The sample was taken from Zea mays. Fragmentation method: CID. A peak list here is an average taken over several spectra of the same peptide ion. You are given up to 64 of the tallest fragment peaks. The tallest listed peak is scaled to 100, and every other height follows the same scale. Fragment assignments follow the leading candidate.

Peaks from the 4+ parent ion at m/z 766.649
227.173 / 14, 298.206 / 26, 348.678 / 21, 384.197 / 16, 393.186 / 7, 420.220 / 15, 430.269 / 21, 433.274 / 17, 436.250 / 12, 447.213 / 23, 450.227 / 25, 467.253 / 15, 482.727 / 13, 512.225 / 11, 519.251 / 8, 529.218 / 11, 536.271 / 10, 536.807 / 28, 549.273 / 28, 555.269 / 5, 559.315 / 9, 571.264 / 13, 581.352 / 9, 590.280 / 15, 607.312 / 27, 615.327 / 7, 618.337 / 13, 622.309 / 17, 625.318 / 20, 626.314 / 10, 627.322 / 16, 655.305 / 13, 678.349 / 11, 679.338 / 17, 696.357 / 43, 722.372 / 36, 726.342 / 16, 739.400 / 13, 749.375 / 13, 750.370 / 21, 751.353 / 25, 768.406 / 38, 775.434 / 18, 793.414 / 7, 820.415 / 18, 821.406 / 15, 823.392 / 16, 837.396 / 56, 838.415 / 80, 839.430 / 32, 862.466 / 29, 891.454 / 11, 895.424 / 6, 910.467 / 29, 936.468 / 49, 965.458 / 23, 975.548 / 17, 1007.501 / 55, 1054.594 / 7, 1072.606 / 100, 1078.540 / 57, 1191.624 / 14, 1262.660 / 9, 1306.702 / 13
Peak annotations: 430.269 (y_4) | 559.315 (y_5 +E) | 722.372 (y_6 +Y) | 837.396 (y_7 +D) | 936.468 (y_8 +V) | 1007.501 (y_9 +A) | 1078.540 (y_10 +A) | 1191.624 (y_11 +L) | 1262.660 (y_12 +A) | 467.253 (b_5) | 625.318 (b_7 +SA) | 696.357 (b_8 +A) | 838.415 (b_10 +AA) | 450.227 (b_5-17) | 536.271 (b_6-18) | 607.312 (b_7-18) | 678.349 (b_8-18) | 679.338 (b_8-17) | 749.375 (b_9-18) | 750.370 (b_9-17) | 820.415 (b_10-18) | 821.406 (b_10-17) | 891.454 (b_11-18) | 436.250 (int. PAAPV) | 512.225 (int. PVADE) | 626.314 (b_7+i) | 839.430 (b_10+i)
Candidate: QPVAASAAAAAPAAPVADEAAALAAVDYEALAR, 90%
Calculated monoisotopic mass: 3062.5673 Da
Share of listed intensity explained: 50%
Backbone bonds with an ion: 13 of 32
Order not fixed by the main ion series: Q1-A5, S6-A7, A11-A21, A30-R33